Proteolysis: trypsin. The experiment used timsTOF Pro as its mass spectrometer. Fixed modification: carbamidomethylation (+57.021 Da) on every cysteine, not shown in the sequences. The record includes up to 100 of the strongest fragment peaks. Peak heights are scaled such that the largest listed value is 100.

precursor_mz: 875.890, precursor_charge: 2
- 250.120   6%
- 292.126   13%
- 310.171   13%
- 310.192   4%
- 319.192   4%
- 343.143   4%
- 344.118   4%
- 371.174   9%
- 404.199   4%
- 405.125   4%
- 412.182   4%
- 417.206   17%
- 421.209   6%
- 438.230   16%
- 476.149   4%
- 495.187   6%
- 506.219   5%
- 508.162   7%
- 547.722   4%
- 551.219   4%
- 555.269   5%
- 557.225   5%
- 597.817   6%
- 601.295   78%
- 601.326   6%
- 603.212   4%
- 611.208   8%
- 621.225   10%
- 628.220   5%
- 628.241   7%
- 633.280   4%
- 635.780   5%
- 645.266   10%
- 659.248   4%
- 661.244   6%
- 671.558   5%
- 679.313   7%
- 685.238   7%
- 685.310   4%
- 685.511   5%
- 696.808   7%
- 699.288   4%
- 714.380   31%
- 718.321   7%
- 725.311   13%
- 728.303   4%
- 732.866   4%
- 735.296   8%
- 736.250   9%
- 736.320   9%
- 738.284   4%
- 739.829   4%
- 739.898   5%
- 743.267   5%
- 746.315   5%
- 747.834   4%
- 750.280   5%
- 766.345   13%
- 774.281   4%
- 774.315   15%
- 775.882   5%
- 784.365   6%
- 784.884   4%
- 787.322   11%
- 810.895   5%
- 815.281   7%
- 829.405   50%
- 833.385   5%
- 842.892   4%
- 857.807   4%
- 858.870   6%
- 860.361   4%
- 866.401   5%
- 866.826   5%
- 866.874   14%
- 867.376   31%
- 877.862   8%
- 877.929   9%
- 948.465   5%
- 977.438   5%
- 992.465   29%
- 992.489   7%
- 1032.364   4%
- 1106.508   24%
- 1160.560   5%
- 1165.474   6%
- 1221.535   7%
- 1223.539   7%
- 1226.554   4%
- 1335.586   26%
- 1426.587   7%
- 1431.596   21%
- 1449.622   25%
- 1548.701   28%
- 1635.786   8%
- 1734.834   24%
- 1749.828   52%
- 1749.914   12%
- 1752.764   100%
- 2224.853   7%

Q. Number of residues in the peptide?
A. 14 residues.

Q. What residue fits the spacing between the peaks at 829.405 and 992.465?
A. Spacing 163.060 -> tyrosine (Y), residue mass 163.063.

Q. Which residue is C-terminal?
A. Lysine, i.e. K.

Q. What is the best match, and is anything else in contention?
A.
1) MAVNNDNYDIYQYK [0.99]

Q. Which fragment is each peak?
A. y2 = 310.17 | y3 = 438.23 | y4 = 601.30 | y5 = 714.38 | y6 = 829.41 | y7 = 992.47 | y8 = 1106.51 | y9 = 1221.54 | y10 = 1335.59 | y11 = 1449.62 | y11^2 = 725.31 | y12 = 1548.70 | b6 = 645.27 | y3-NH3 = 421.21 | y11-H2O = 1431.60 | y12-NH3^2 = 766.35 | b6-NH3 = 628.24 | precursor-H2O^2 = 866.87 | precursor-NH3^2 = 867.38 | internal-YQ = 292.13 | internal-NND = 344.12 | internal-NYDI = 506.22 | internal-DNYD = 508.16

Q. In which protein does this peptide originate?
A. Uncharacterized protein (A0A8C2C6F9, Cyprinus carpio), residues 556 to 569; number of other genes with the same peptide: 1.

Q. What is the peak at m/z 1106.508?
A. The peak at m/z 1106.508 belongs to y8, i.e. the last 8 residues (NYDIYQYK), charge 1+.